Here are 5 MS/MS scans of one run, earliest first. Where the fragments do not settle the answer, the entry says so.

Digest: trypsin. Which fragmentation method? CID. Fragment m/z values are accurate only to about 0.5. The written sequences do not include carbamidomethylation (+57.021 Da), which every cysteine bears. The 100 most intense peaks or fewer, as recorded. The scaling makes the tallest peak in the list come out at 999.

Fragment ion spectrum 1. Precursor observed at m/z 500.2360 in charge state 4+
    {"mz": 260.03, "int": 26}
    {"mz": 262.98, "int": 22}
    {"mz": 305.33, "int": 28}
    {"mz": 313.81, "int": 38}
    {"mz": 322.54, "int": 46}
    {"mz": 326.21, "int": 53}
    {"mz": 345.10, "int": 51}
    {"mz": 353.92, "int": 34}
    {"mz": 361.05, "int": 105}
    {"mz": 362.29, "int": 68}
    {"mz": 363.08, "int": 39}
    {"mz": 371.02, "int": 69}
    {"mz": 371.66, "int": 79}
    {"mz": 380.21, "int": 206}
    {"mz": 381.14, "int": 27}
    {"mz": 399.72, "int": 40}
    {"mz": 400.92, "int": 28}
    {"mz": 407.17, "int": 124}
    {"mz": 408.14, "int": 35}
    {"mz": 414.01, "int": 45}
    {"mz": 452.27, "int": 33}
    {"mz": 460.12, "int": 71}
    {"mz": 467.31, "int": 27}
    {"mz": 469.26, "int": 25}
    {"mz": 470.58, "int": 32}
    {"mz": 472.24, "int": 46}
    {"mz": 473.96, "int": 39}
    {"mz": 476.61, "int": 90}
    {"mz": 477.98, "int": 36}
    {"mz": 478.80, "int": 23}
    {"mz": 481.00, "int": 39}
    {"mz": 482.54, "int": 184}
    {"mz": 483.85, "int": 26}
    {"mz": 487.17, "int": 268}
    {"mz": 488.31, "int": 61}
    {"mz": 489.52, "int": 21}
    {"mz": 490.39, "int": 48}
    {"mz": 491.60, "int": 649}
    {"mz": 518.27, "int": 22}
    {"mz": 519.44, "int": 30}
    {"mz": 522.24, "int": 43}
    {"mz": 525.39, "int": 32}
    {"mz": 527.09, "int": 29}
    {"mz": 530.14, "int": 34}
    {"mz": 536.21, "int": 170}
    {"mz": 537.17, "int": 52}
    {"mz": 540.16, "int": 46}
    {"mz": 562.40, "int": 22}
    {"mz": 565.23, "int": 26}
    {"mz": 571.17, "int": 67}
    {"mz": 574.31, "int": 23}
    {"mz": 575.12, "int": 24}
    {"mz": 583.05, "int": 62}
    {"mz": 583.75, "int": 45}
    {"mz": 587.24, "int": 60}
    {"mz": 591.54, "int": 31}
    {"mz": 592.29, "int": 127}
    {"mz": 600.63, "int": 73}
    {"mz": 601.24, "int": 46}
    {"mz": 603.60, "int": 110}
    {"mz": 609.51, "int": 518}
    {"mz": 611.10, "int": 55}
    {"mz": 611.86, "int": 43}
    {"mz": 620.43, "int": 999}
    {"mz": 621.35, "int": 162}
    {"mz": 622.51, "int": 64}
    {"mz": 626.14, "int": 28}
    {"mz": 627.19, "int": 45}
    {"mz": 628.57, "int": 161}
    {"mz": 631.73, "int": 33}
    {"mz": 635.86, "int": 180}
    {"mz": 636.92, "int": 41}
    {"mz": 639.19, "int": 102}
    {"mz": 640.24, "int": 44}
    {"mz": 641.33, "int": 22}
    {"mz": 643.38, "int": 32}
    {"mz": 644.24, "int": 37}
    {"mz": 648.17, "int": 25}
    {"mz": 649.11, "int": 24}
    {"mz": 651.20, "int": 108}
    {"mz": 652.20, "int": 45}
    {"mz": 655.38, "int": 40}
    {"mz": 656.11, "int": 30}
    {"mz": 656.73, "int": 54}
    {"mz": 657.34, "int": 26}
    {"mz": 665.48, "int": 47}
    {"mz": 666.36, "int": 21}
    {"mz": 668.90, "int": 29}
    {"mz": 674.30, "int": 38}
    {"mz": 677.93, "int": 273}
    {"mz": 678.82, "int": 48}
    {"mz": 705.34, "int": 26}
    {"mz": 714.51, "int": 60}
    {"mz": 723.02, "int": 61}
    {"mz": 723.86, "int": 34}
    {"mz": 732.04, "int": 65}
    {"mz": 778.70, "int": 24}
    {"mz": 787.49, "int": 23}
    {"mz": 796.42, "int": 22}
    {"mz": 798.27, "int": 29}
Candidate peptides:
1. DGDKNNDGRIDFDEFLK 99%
Order taken from the database: D3-N5, G8-R9, I10-F12, F15-K17
Annotated peaks: 380.21 is b7++ | 407.17 is y3+ | 408.14 is y3+ M+1 | 487.17 is b9++ | 530.14 is b5+ | 536.21 is y4+ | 537.17 is y4+ M+1 | 609.51 is y15+++ | 620.43 is y10++ | 628.57 is y16+++ | 644.24 is b6+ | 651.20 is y5+ | 652.20 is y5+ M+1 | 677.93 is y11++

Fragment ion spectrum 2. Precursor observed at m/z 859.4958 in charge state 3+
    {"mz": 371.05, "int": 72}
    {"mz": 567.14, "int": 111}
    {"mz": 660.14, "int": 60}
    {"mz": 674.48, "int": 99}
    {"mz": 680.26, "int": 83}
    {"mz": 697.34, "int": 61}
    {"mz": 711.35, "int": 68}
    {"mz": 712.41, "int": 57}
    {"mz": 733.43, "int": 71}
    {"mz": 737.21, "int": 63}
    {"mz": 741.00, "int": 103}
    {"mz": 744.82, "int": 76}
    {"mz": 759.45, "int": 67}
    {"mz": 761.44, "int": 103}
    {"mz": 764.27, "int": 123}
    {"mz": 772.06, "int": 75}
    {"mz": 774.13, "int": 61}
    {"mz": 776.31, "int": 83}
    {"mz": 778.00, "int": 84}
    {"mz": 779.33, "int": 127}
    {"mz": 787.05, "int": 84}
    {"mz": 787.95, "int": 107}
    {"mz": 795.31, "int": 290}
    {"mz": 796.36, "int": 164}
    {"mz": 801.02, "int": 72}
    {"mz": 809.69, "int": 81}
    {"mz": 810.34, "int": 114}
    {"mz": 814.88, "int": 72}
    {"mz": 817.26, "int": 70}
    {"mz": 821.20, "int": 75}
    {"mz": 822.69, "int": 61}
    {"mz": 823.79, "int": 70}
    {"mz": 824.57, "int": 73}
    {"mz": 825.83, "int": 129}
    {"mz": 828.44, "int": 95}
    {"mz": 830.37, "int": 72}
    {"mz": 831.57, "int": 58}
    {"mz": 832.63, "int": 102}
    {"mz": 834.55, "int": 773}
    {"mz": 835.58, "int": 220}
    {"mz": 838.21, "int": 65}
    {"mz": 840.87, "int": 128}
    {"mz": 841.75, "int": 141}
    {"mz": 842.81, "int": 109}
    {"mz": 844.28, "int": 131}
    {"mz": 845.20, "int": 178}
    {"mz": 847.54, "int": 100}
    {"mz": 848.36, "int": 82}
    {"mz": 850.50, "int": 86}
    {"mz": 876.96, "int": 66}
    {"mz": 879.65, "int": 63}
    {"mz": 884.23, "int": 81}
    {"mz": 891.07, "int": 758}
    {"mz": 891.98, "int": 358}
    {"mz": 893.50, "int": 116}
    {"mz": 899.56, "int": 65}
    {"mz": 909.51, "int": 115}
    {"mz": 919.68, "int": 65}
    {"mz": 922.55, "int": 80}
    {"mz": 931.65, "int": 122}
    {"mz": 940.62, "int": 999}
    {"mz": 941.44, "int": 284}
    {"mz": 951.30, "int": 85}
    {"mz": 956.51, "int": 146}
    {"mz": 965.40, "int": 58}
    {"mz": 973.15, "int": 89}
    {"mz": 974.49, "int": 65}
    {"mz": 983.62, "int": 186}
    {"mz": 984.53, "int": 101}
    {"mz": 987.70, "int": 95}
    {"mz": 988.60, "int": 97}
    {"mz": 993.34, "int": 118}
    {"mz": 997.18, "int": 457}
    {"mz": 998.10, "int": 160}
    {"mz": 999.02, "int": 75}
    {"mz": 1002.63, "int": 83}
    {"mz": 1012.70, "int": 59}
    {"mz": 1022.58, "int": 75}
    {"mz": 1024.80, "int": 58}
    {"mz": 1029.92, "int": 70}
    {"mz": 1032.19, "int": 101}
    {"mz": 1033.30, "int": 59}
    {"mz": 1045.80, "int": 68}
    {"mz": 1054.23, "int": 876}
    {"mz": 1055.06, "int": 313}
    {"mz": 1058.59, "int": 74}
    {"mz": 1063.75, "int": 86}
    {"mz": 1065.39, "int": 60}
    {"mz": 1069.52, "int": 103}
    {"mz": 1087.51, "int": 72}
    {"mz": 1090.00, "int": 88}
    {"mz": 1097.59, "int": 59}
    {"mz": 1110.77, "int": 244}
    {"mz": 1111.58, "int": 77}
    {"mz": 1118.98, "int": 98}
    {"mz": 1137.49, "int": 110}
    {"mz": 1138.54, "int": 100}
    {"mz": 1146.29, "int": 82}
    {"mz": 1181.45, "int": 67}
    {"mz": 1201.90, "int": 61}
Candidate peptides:
1. VGEALNLVIPFQGKPRPQVVWTK 90%
Order taken from the database: V1-E3, P10-Q18, V20-K23
Annotated peaks: 697.34 is b7+ | 741.00 is y19+++ | 779.33 is b8-NH3+ | 834.55 is y14++ | 891.07 is y15++ | 909.51 is b9+ | 940.62 is y16++ | 973.15 is b18++ | 997.18 is y17++ | 1022.58 is b19++ | 1054.23 is y18++ | 1110.77 is y9+ or y19++ | 1146.29 is y20++

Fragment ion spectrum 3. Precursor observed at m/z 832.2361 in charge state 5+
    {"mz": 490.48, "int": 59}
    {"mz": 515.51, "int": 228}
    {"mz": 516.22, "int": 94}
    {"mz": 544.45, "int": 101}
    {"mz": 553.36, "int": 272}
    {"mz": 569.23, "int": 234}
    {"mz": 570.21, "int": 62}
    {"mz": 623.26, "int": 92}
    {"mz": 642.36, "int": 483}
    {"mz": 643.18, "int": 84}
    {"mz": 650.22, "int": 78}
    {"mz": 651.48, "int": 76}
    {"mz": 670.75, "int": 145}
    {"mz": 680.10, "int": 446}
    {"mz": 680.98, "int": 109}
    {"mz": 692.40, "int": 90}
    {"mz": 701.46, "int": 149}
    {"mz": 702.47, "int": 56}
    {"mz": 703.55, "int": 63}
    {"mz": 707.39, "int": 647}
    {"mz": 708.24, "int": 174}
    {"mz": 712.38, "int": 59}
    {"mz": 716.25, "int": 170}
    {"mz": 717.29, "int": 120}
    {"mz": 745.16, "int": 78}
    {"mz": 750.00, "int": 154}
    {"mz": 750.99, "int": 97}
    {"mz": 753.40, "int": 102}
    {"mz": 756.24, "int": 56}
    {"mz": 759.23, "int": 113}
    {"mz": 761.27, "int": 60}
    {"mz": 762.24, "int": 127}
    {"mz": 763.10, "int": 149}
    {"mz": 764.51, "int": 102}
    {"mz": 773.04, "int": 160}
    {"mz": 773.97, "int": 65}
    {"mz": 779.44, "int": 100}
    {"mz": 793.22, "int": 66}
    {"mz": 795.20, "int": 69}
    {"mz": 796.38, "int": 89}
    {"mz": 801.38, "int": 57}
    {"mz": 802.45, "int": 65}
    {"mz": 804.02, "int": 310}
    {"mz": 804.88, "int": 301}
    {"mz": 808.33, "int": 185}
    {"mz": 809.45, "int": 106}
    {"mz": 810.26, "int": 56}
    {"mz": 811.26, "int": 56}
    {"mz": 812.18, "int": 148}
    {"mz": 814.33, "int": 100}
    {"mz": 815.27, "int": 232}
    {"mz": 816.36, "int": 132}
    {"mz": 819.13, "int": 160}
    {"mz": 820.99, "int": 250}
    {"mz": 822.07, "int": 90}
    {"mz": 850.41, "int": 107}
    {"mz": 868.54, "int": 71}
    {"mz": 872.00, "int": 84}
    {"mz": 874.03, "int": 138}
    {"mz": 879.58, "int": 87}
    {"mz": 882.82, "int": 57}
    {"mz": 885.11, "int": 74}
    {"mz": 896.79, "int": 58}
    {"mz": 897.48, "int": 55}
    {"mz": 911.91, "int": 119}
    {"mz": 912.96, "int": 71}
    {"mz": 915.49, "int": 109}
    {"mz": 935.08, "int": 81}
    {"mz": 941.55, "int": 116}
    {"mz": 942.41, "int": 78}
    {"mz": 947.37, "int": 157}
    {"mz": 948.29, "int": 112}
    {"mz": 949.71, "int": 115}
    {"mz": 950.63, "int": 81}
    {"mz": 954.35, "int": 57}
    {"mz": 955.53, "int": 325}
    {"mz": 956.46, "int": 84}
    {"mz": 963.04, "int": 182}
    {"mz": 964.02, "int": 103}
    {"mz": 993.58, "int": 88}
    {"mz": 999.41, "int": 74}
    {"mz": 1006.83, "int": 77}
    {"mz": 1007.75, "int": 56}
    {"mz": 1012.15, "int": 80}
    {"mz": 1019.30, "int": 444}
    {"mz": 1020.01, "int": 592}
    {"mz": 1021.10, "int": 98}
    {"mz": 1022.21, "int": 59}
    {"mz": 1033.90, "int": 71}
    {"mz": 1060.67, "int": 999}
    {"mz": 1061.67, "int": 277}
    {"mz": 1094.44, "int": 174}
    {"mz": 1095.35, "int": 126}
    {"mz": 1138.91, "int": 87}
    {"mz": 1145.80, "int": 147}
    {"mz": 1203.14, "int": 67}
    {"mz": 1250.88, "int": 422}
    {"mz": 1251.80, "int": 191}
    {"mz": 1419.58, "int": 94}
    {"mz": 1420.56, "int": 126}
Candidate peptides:
1. RYRGEEEPFHSVGLPIGLPLSSVIPYTHFDVQFLEK 90%
Order taken from the database: R1-H10, S11-G13, P15-I16, I24-K36
Annotated peaks: 516.22 is b4-NH3+ | 651.48 is b10++ | 680.10 is b18+++ | 707.39 is y18+++ | 773.04 is b13++ | 819.13 is y13++ | 868.54 is y14++ | 955.53 is y16++ | 963.04 is b17++ | 1012.15 is y17++ | 1020.01 is b18++ | 1060.67 is y18++ | 1145.80 is y20++ | 1250.88 is y22++

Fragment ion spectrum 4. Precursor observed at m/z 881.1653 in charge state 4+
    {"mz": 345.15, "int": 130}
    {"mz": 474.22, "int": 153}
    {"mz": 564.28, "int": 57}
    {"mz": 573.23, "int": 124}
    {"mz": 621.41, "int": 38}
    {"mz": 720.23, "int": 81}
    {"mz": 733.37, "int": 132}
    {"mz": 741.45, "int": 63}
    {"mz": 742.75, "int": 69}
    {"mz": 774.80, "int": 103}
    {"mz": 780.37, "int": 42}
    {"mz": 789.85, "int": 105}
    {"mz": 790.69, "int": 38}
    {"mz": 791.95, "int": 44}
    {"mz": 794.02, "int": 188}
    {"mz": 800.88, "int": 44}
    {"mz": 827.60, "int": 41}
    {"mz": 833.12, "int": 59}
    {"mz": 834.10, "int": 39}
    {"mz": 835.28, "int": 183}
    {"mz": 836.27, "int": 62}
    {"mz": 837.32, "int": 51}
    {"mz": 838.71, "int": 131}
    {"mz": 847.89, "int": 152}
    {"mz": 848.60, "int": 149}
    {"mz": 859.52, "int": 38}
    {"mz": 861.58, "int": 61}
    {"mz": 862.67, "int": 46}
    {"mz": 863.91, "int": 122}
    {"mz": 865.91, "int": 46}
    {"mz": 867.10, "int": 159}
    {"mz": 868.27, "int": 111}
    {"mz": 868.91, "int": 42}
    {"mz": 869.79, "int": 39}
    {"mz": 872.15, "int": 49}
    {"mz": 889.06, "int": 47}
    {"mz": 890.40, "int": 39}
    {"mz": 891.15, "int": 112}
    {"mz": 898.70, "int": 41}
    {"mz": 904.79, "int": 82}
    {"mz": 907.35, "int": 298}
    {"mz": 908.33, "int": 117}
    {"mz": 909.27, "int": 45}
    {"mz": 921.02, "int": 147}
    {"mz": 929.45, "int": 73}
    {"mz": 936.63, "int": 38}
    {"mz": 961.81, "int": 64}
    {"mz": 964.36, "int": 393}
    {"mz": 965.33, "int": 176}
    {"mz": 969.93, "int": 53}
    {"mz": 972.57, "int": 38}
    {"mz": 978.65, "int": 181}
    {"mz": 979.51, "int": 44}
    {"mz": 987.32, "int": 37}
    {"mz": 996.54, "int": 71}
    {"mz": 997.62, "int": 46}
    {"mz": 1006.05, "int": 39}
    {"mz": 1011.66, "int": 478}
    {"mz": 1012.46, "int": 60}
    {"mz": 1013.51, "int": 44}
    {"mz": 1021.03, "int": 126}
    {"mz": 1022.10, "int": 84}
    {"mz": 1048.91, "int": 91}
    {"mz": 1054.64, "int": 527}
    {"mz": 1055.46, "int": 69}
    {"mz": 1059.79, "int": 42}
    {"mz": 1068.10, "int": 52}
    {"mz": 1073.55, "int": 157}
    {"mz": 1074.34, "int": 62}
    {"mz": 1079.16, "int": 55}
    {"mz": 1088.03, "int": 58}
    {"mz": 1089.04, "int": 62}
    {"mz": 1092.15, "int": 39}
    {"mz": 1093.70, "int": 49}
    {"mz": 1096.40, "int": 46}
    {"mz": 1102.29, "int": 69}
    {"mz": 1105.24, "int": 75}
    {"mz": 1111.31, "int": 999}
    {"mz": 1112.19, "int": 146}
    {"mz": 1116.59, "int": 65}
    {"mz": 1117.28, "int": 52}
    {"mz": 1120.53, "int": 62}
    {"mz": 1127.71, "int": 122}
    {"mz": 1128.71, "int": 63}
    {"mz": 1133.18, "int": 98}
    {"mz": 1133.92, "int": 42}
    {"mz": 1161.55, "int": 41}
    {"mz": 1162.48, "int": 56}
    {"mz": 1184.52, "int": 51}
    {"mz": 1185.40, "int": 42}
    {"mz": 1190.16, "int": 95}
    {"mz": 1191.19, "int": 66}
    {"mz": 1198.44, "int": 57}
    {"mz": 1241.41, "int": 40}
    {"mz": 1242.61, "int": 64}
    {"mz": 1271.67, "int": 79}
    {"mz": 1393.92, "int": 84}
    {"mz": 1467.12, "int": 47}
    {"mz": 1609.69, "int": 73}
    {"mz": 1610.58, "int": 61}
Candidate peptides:
1. IEFEQFLPMM(ox)QAISNNKDQGGYEDFVEGLR 60%
2. IEFEQFLPM(ox)MQAISNNKDQGGYEDFVEGLR 35%
The peaks do not settle the modification site.
Annotated peaks (first sequence): 345.15 is y3+ | 474.22 is y4+ | 573.23 is y5+ | 720.23 is y6+ | 742.75 is y13++ | 835.28 is y7+ | 836.27 is y7+ M+1 | 863.91 is y15++ | 907.35 is b7+ | 908.33 is b7+ M+1 | 921.02 is y16++ | 964.36 is y8+ | 965.33 is y8+ M+1 | 1021.03 is y18++ | 1111.31 is y20-H2O++ | 1120.53 is y20++ | 1184.52 is y10+ | 1185.40 is y10+ M+1 | 1241.41 is y11+

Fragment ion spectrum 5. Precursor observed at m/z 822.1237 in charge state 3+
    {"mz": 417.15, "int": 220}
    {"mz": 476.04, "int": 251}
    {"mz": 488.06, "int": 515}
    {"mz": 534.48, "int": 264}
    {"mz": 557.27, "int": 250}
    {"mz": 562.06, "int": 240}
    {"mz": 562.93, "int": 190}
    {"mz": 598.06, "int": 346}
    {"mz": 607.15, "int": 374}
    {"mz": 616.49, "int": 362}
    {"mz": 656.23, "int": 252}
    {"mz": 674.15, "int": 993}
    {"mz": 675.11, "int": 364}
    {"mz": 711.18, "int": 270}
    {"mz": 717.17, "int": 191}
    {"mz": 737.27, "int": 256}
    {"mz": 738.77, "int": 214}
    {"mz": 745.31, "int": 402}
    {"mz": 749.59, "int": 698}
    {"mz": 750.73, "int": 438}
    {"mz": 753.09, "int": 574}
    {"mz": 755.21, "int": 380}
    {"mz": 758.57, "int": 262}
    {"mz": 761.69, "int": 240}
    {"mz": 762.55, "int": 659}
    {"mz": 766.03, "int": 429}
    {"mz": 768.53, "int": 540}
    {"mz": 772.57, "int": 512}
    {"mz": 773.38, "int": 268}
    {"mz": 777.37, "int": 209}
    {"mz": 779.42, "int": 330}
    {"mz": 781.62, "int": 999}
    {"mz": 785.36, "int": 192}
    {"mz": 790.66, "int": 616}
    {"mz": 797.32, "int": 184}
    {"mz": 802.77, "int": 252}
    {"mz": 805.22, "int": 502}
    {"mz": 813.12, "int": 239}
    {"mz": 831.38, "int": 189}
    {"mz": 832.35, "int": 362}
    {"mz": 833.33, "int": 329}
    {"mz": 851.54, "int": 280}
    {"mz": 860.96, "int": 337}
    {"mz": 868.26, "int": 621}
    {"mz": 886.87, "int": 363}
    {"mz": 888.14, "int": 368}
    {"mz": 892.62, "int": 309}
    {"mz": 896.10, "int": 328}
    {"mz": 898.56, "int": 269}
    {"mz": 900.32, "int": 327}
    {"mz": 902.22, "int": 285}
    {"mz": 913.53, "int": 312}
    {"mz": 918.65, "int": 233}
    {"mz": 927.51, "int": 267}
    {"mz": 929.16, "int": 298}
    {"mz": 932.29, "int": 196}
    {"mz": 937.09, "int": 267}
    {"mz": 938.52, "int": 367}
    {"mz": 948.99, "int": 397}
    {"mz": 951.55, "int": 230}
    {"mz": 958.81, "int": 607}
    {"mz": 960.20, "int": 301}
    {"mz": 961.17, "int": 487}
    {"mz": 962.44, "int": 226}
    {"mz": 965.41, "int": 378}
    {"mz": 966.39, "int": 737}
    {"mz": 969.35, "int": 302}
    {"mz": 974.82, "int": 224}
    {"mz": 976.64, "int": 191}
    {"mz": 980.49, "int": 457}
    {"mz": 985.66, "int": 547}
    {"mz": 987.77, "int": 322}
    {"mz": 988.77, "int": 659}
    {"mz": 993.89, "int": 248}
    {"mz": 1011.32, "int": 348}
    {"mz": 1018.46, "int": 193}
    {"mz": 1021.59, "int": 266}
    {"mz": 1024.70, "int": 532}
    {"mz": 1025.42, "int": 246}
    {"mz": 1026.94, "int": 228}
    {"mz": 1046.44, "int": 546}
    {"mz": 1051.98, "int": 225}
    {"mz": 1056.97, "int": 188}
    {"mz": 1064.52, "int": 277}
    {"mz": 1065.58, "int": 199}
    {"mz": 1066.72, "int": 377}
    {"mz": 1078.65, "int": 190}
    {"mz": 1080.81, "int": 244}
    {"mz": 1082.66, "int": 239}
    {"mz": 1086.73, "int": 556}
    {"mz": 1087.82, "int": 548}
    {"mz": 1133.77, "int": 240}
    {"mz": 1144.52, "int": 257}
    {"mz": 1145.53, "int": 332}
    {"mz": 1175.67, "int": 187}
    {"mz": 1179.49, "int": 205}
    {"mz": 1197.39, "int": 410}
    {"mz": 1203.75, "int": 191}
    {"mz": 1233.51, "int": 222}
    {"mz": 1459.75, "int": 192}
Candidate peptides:
1. WLIEGGPLVVLLDVGASAWALER 99%
Order taken from the database: W1-V9, L11-V14
Annotated peaks: 417.15 is y3+ | 488.06 is y4+ | 656.23 is b6+ or y5-H2O+ | 674.15 is y5+ | 675.11 is y5+ M+1 | 745.31 is y6+ | 753.09 is b14++ or b7+ | 781.62 is b15++ | 832.35 is y7+ | 851.54 is b17-H2O++ | 896.10 is b18++ | 960.20 is y9+ | 965.41 is b9+ | 988.77 is b19++ | 1024.70 is b20++ | 1064.52 is b10+ | 1065.58 is b10+ M+1 | 1080.81 is b21++ | 1145.53 is b22++